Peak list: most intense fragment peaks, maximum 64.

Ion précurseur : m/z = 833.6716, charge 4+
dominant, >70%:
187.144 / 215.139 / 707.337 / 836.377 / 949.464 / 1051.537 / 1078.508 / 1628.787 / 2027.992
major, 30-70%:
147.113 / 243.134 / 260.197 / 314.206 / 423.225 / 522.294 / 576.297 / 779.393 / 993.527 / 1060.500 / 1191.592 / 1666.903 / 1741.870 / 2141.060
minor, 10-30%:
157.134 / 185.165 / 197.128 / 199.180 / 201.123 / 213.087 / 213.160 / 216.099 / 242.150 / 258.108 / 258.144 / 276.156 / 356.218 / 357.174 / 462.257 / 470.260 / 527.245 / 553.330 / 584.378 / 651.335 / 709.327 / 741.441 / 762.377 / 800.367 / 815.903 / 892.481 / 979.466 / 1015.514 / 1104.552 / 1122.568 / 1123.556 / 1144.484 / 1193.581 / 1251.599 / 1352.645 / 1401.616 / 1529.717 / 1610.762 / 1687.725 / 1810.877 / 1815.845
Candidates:
1. IVKPN(deam)GEKPDEFESGISQALLELEMNSDLK	0.85
Mods: deamidation on N5 | Formula: C145H235N35O52S | Monoisotopic mass: 3330.6541 Da | Share of listed intensity explained: 57% | Bonds covered: 14 of 29 | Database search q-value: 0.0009 | Order taken from the database: I1-V2, K3-N5, G6-G15, S17-A19, S27-D28
Labelled peaks: 215.139 LE-28 internal, 2027.992 b19, 949.464 y8, 836.377 y7, 1628.787 b15, 1078.508 y9, 707.337 y6, 1741.870 b16, 1191.592 y10, 260.197 y2, 147.113 y1, 576.297 y5, 1060.500 y9-18, 2141.060 b20, 243.134 LE internal, 185.165 a2, 1610.762 b15-18, 1810.877 b17-18, 462.257 y4, 213.087 PN(deam) internal, 216.099 SQ internal, 1352.645 y24-18^2, 213.160 b2, 258.144 EK internal, 527.245 PN(deam)GEK internal, 553.330 b5, 201.123 IS internal, 356.218 LLE internal

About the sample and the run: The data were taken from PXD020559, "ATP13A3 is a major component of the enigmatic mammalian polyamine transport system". Derived from Cricetulus griseus. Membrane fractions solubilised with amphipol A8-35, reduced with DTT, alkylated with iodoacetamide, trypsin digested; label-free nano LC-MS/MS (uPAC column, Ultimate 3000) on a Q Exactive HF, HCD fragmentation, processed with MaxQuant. Sample conditions: strain: CHO cells; material: cells; extract: membrane fraction. The proteins had been digested by trypsin. Note that the instrument was Q Exactive HF. These are deconvoluted peaks, so an ion of higher charge, the precursor included, can appear at its 1+ m/z.